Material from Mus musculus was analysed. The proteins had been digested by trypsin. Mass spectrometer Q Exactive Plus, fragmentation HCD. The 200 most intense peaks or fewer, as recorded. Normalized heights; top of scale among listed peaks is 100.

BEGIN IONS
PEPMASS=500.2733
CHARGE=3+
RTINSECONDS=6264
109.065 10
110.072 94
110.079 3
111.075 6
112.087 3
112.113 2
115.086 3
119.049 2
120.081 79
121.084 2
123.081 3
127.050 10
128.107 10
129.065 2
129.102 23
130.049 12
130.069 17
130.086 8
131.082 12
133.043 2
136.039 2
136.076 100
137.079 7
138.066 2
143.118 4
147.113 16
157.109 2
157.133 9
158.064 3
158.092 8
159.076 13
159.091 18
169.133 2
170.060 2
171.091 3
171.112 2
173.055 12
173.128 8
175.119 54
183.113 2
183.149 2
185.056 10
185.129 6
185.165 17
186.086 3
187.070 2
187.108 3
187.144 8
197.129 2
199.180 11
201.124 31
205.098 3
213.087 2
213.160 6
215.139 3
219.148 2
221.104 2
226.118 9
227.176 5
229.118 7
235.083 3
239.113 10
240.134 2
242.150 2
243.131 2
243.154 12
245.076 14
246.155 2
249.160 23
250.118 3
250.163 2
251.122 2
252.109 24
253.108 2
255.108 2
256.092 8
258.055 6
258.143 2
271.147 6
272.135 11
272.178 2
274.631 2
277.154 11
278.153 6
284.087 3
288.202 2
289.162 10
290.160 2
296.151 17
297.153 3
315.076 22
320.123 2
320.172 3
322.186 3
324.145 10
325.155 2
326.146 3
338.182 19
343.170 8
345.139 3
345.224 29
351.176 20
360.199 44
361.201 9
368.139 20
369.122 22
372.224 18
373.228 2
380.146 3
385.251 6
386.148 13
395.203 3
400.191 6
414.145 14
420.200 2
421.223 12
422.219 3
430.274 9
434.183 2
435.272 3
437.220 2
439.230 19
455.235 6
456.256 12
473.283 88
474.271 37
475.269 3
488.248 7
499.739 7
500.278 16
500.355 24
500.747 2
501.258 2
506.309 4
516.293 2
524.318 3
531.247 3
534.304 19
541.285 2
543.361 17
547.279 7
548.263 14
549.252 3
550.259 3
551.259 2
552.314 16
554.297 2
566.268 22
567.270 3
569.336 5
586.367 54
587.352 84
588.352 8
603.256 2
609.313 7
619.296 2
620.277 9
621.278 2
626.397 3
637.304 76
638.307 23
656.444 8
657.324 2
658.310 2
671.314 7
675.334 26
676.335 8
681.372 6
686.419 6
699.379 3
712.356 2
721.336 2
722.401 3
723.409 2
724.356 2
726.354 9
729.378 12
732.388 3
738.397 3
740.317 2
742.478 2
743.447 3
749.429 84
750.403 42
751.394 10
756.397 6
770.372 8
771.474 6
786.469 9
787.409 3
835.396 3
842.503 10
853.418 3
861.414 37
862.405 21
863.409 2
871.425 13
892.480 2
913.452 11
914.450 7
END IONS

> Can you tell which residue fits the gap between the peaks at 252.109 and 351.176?
The gap amounts to 99.067; the matching residue is valine (V) at residue mass 99.068.

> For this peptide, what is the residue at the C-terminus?
Arginine, symbol R.

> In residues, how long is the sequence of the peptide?
A total of 13 residues.

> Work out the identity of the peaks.
175.119 y1, 289.162 y2, 360.199 y3, 473.283 y4, 586.367 y5, 749.429 y6, 252.109 b2, 351.176 b3, 566.268 b5, 637.304 b6, 913.452 b8, 157.109 y1-H2O, 158.092 y1-NH3, 272.135 y2-NH3, 343.170 y3-NH3, 456.256 y4-NH3, 569.336 y5-NH3, 235.083 b2-NH3, 420.200 b4-H2O, 274.631 b5-H2O++, 619.296 b6-H2O, 620.277 b6-NH3, 609.313 a6, 500.278 p+++, 157.133 internal AI-CO, 185.129 internal AI, 186.086 internal AN, 187.108 internal VS, 199.180 internal LL-CO, 227.176 internal LL, 249.160 internal IY-CO, 277.154 internal IY, 110.072 imm(H), 112.087 imm(R-NH3), 136.076 imm(Y), 111.075 imm(H) M+1, 137.079 imm(Y) M+1, 250.163 internal IY-CO M+1, 361.201 y3 M+1, 567.270 b5 M+1, 621.278 b6-NH3 M+1, 638.307 b6 M+1, 914.450 b8 M+1

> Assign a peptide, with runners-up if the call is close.
1) NHVSQAIYLLANR	0.99

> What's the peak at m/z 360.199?
The peak at m/z 360.199 is y3: the last 3 residues (ANR), charge 1+.

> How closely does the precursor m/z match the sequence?
The error is -4.8 ppm relative to the theoretical m/z of 500.2757.

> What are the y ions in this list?
y1, y2, y3, y4, y5 and y6.